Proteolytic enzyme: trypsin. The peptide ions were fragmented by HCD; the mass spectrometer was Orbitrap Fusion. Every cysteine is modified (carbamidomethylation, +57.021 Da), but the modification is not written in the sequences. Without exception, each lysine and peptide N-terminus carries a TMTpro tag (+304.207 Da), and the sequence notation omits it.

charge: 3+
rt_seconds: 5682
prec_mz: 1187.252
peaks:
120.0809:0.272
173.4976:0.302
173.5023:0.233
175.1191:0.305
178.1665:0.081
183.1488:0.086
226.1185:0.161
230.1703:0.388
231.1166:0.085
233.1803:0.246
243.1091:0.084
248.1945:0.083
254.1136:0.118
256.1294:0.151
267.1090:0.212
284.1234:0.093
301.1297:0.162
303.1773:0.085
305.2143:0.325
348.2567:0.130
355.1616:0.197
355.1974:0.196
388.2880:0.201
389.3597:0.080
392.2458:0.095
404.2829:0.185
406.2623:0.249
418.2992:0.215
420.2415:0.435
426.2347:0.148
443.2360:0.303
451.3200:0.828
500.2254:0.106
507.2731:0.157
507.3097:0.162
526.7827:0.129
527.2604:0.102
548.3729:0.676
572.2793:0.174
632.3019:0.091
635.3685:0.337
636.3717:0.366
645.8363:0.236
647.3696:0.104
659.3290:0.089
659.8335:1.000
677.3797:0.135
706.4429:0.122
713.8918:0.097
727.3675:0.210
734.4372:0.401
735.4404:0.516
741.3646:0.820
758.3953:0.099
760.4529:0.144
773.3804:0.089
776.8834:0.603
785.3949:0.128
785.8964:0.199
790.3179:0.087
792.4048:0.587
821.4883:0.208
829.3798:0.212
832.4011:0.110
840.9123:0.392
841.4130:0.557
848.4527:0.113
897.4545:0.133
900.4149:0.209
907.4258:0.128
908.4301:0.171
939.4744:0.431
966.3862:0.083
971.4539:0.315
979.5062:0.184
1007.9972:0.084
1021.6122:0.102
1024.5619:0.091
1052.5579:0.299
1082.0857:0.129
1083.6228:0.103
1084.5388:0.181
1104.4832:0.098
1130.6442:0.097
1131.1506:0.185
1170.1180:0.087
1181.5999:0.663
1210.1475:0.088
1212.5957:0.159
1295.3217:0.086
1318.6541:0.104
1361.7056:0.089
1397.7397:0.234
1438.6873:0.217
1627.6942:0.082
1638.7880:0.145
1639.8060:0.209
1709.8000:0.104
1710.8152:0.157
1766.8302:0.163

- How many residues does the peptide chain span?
  Peptide length = 32 residues.

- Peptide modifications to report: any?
  None to report.

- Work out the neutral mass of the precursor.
  First m/z − 1.00728, then × 3: 3558.734 Da.

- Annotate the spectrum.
  175.1191 y1; 443.2360 y5; 572.2793 y6; 829.3798 y9; 900.4149 y10; 971.4539 y11; 1084.5388 y12; 1212.5957 y13; 1438.6873 y15; 1709.8000 y18; 1766.8302 y19; 420.2415 b1; 507.2731 b2; 677.3797 b4; 792.4048 b5; 939.4744 b6; 1052.5579 b7; 1181.5999 b8; 1318.6541 b9; 659.8335 b9++; 741.3646 b10++; 776.8834 b11++; 840.9123 b12++; 897.4545 b13++; 832.4011 b12-NH3++; 392.2458 a1; 1024.5619 a7; 355.1616 internal PEQ; 355.1974 internal LGPS; 500.2254 internal HYAQ; 527.2604 internal FIEH; 120.0809 imm(F); 305.2143 whole tag; 841.4130 b12++ M+1; 1710.8152 y18 M+1

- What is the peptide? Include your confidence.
  DSLGDFIEHYAQLGPSSPEQLAAGAEEGGGPR, probability 99%

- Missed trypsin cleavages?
  No site was missed.

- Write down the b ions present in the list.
  b1, b2, b4, b5, b6, b7, b8, b9, b10, b11, b12 and b13.